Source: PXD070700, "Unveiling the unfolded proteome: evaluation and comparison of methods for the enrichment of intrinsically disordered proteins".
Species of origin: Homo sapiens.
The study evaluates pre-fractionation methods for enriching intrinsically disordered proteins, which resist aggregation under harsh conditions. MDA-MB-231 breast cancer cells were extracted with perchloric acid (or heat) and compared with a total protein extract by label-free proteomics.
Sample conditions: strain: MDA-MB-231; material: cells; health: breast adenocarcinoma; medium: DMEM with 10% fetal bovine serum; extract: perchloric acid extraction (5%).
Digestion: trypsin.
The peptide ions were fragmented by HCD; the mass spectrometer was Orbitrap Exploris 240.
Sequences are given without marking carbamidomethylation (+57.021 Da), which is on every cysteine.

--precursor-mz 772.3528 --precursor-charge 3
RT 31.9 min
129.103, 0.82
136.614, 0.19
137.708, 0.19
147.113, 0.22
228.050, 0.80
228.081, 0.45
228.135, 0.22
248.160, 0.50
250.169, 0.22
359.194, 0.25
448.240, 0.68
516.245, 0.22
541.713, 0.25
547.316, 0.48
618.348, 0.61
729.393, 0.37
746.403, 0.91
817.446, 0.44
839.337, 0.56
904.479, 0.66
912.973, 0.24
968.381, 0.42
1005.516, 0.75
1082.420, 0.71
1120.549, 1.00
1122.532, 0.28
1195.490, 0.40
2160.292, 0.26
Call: TKSDM[Oxidation]MEENIDTSAQAVAETK (0.60); alternatively TKSDMM[Oxidation]EENIDTSAQAVAETK (0.40)
From protein: High mobility group nucleosome-binding domain-containing protein 5 (HMGN5, P82970); Protein positions: 47-67; Species: Homo sapiens; Neutral mass: 2314.037 Da
Fragment matches (first sequence):
y11	1120.549
y7	746.403
y1-H2O	129.103
y10	1005.516
b9	1082.420
y4	448.240
y9	904.479
y6	618.348
b7	839.337
y2	248.160
y5	547.316
y8	817.446
b8	968.381
b10	1195.490
b9^2	541.713
y3-H2O	359.194
y1	147.113
internal NI	228.135